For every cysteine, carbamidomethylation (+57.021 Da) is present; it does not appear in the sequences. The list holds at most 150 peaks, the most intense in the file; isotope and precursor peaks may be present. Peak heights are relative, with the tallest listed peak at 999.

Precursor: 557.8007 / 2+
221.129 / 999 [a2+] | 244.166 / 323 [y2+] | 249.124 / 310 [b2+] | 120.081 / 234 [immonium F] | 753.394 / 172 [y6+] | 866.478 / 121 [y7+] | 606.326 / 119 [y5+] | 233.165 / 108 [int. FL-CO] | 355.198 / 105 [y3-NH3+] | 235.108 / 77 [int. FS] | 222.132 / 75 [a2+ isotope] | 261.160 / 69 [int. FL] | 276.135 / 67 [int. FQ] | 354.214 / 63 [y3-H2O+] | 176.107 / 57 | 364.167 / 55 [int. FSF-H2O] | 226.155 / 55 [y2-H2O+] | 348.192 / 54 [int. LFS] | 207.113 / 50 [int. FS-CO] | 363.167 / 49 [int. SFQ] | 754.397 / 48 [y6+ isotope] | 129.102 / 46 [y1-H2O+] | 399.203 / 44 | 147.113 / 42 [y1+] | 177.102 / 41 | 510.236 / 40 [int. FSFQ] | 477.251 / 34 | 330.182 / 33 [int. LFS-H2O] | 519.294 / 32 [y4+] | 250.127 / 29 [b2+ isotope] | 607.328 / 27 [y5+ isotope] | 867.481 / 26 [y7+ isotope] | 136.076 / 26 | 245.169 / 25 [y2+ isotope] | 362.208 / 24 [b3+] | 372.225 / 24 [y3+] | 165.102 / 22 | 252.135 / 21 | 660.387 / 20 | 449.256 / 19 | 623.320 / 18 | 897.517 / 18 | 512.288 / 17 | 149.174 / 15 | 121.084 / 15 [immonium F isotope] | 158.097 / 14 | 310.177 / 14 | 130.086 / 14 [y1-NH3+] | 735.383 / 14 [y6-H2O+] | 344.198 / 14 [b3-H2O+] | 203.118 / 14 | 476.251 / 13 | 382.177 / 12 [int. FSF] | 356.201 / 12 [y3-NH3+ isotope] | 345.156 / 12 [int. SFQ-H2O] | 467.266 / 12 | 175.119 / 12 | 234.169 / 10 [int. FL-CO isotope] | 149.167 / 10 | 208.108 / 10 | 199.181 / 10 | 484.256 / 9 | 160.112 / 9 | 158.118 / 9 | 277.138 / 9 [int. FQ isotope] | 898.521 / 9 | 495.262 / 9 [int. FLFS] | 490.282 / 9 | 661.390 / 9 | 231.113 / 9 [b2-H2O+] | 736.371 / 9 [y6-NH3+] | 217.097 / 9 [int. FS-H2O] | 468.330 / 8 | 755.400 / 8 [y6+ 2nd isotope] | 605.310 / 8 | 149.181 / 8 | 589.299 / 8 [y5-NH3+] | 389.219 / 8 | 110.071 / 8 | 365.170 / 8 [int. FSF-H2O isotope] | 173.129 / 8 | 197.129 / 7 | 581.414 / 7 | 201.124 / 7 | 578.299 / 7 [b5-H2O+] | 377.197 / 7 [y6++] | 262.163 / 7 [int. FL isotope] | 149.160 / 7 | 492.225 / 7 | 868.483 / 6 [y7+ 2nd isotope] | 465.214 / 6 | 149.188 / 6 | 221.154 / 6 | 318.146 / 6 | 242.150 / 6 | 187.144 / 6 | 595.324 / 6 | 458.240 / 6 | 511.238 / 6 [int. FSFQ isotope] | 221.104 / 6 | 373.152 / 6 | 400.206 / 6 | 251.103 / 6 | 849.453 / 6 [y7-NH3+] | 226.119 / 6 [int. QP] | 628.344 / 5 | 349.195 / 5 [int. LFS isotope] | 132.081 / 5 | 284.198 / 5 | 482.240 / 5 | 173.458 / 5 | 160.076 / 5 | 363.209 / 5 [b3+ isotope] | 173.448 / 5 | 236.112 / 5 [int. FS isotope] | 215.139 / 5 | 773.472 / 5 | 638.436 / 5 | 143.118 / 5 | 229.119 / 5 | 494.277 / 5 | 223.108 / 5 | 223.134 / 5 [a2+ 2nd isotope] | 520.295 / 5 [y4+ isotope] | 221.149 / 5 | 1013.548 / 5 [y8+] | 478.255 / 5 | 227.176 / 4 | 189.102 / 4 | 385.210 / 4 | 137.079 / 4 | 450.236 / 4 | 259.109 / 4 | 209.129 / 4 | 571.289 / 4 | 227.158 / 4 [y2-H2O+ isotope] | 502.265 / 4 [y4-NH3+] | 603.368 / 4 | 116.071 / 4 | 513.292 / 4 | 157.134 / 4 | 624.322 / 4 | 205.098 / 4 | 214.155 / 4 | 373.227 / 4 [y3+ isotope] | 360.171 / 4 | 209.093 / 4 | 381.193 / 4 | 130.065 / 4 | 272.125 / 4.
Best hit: TFLFSFQPK, probability 0.99
Elemental formula: C56H79N11O13
Calculated monoisotopic mass: 1113.5859 Da
Precursor mass error: +0.9 ppm
Cleavages seen: 8 of 8
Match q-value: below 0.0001
Neutral mass: 1113.587 Da
Residues the ladder does not order: none

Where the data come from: Organism(s): Fusobacterium nucleatum subsp. nucleatum ATCC 23726. The sample: strain: ATCC 23726; material: cells; genome: NZ_CP028109.1. Peptides were generated by digestion with trypsin. Note that the data were acquired on Orbitrap Fusion with HCD fragmentation.